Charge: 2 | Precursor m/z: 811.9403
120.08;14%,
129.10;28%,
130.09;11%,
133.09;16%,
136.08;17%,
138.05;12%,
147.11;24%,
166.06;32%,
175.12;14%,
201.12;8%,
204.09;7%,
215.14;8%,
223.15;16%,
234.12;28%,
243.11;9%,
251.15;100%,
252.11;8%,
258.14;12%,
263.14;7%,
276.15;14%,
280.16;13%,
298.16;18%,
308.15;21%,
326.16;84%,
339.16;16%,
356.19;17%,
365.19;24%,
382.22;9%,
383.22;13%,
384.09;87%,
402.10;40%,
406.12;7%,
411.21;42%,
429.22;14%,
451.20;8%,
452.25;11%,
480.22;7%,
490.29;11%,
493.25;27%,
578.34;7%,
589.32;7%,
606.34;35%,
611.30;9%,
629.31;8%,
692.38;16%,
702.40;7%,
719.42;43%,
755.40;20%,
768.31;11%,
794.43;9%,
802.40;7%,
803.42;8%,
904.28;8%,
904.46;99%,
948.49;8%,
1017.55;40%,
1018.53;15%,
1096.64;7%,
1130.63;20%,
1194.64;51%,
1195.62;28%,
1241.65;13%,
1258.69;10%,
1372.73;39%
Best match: LHNQLLPN[Deamidated]TTTIEK
Estimated confidence: almost certain
Formula: C71H119N19O24
Intensity explained: 48%
Residues whose order the peaks leave open: P7-N8, T11-I12
Ion assignments: 251.15 b2, 904.46 y8, 719.42 b6, 1017.55 y9, 1372.73 y12, 606.34 b5, 129.10 y1-H2O, 493.25 b4, 147.11 y1, 365.19 b3, 755.40 y13²⁺, 1130.63 y10, 356.19 int. NQL, 223.15 a2, 692.38 y6, 276.15 y2, 1241.65 y11-NH3, 258.14 y2-H2O, 490.29 y4, 130.09 y1-NH3, 1258.69 y11, 243.11 int. NQ, 629.31 int. PN[Deamidated]TTTI, 215.14 int. TI, 252.11 int. HN, 702.40 b6-NH3, 578.34 a5

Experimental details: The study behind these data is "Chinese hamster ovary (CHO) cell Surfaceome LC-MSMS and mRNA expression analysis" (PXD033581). The sample was prepared from Cricetulus griseus. Recorded for this sample: strain: CHO cells; material: cells; extract: cell surface capture N-glycopeptides (biotin hydrazide, streptavidin, PNGaseF release). Protein digestion was performed with trypsin. Recorded on Q Exactive HF-X.